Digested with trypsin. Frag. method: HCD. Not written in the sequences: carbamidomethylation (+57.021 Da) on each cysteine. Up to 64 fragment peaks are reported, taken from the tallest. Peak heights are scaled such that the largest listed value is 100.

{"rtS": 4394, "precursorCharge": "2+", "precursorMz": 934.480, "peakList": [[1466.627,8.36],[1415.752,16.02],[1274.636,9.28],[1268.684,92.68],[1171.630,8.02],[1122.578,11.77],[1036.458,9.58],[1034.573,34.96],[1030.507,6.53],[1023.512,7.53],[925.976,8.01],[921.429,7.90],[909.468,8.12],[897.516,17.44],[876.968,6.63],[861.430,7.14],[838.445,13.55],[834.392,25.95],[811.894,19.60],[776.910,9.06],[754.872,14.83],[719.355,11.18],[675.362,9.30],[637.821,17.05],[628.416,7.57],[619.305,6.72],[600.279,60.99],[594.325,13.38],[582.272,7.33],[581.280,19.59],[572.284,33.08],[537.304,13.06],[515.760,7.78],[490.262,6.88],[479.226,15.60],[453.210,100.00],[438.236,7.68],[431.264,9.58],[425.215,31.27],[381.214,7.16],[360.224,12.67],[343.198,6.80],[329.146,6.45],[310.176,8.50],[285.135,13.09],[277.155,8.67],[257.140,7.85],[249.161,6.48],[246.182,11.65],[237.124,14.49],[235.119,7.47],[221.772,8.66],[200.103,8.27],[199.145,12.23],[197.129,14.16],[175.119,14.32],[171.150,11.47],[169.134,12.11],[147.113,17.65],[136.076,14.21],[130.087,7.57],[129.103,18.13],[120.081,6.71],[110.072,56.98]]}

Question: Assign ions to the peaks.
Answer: 147.113 -> y(1) +K | 246.182 -> y(2) +V | 360.224 -> y(3) +N | 431.264 -> y(4) +A | 594.325 -> y(5) +Y | 838.445 -> y(7) +MI | 1034.573 -> y(9) +PV | 1171.630 -> y(10) +H | 1268.684 -> y(11) +P | 1415.752 -> y(12) +F | 776.910 -> y(13)^2+ +H | 876.968 -> y(15)^2+ +SL | 453.210 -> b(4) | 600.279 -> b(5) +F | 834.392 -> b(7) +PH | 1030.507 -> b(9) +PV | 515.760 -> b(9)^2+ | 581.280 -> b(10)^2+ +M | 1274.636 -> b(11) +I | 637.821 -> b(11)^2+ | 719.355 -> b(12)^2+ +Y | 754.872 -> b(13)^2+ +A | 811.894 -> b(14)^2+ +N | 861.430 -> b(15)^2+ +V | 129.103 -> y(1)-18 | 130.087 -> y(1)-17 | 343.198 -> y(3)-17 | 582.272 -> b(5)-18 | 425.215 -> a(4) | 572.284 -> a(5) | 925.976 -> precursor-17^2+ | 169.134 -> internal PV-28 | 197.129 -> internal PV | 235.119 -> internal PH | 249.161 -> internal IY-28 | 257.140 -> internal HF-28 | 277.155 -> internal IY | 285.135 -> internal HF | 675.362 -> internal PHPVMI | 110.072 -> H immonium | 120.081 -> F immonium | 136.076 -> Y immonium

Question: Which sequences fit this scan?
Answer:
1. DSLHFPHPVMIYANVK (prob. 99%)

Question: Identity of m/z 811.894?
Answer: Ion: b(14)^2+. m/z: 811.894. Corresponds to the first 14 residues (DSLHFPHPVMIYAN), charge 2+.

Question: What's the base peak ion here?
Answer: Peak at m/z 453.210, assigned b(4): the first 4 residues (DSLH), charge 1+.